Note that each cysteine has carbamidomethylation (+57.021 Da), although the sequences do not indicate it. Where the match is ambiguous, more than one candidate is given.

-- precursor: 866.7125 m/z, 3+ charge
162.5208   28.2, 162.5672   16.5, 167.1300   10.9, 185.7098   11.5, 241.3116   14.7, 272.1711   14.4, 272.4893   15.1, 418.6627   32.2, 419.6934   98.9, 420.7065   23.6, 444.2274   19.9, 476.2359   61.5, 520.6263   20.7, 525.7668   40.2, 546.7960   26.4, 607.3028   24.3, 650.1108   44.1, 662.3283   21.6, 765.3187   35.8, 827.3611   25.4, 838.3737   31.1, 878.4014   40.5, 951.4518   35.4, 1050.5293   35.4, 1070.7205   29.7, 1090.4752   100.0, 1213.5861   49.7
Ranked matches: {"ARTDHGAEIVYQS[+79.9663]PDISM[+15.9949]DGSPR": "probable, 90%"}
Calculated mass: 2597.1217 Da
Precursor error: -2.3 ppm
Share of listed intensity explained: 67%
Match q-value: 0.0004
Annotation: 272.1711: y2, 419.6934: b8++, 444.2274: b4, 476.2359: b9++, 525.7668: b10++, 607.3028: b11++, 662.3283: b12-H2O++, 765.3187: y7, 838.3737: b8, 878.4014: y8, 951.4518: b9, 1050.5293: b10, 1090.4752: y10, 1213.5861: b11

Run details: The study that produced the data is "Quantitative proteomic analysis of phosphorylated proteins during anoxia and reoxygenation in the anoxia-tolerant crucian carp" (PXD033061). Derived from Carassius carassius. Protein digestion was performed with trypsin. Recorded on Q Exactive.